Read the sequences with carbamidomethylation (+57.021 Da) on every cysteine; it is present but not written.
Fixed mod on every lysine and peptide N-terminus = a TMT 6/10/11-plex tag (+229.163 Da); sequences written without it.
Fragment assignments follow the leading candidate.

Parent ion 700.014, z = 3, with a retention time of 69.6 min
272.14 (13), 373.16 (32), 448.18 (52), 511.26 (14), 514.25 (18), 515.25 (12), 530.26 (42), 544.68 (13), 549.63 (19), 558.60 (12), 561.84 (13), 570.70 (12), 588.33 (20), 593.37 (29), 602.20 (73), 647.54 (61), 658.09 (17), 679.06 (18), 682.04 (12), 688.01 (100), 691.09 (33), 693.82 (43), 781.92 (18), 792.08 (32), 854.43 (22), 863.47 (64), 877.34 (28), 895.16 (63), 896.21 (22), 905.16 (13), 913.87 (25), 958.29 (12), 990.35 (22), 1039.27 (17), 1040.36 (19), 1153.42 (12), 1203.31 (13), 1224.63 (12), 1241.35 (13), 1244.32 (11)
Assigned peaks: 272.14 (y2+ +PR), 373.16 (y3+ +T), 895.16 (y7+), 448.18 (y7++), 1039.27 (y9+ +GS), 570.70 (y10++ +T), 958.29 (b7+), 530.26 (b8++ +T), 558.60 (b9++ +G), 1203.31 (b10+ +S), 602.20 (b10++), 781.92 (b13++ +PDF), 863.47 (b14++ +Y), 913.87 (b15++ +T), 877.34 (y7-H2O+), 511.26 (y9-H2O++), 561.84 (y10-H2O++), 549.63 (b9-H2O++), 593.37 (b10-H2O++), 854.43 (b14-H2O++), 693.82 (prec-H2O+++), 896.21 (y7+ iso1)
Ranked matches:
#1 LLGSENDTGSPDFYTPR | 90%
Explained intensity: 59%
Bond coverage: 7 of 16
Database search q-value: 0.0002
Protein: FERM domain-containing protein 4A (Frmd4a, Q8BIE6)
Taxon: Mus musculus
Neutral mass: 2097.020 Da
Order taken from the database: L1-D7, P11-F13, P16-R17

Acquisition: The specimen is from Mus musculus. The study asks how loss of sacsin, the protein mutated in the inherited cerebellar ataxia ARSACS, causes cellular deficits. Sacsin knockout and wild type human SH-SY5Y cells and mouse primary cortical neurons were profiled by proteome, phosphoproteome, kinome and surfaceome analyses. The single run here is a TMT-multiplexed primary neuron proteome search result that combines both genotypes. Peptides were generated by digestion with trypsin. Peptide fragmentation: CID. Fragment m/z values are accurate only to about 0.5.